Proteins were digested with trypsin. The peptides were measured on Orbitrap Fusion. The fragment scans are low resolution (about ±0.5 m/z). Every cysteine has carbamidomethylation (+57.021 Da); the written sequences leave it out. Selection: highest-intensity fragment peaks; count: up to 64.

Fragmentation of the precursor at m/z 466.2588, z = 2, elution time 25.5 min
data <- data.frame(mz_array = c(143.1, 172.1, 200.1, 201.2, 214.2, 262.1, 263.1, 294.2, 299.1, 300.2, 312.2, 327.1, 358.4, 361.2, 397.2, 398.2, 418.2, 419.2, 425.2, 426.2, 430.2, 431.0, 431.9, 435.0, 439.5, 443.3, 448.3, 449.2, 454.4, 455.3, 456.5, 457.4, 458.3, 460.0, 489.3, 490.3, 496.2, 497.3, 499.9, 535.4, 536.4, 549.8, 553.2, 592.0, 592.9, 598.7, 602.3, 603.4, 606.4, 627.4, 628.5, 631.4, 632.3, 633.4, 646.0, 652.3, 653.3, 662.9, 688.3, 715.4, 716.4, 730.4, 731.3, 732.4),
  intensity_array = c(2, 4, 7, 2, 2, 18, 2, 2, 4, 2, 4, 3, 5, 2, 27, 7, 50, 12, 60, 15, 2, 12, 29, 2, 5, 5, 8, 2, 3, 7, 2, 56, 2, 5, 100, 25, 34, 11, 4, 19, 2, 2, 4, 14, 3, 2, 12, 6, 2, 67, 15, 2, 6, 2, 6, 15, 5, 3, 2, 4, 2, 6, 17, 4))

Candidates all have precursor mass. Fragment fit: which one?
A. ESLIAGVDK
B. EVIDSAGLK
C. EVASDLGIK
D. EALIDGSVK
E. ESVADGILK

The answer is A, ESLIAGVDK.

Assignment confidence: 0.99
Interpreted peaks: 262.1 [y2], 312.2 [b3-H2O], 361.2 [y3], 418.2 [y4], 419.2 [y4 iso1], 425.2 [b4-H2O], 426.2 [b4-H2O iso1], 443.3 [b4], 457.4 [prec-H2O++], 489.3 [y5], 490.3 [y5 iso1], 496.2 [b5-H2O], 497.3 [b5-H2O iso1], 553.2 [b6-H2O], 602.3 [y6], 603.4 [y6 iso1], 652.3 [b7-H2O], 653.3 [b7-H2O iso1], 715.4 [y7], 716.4 [y7 iso1]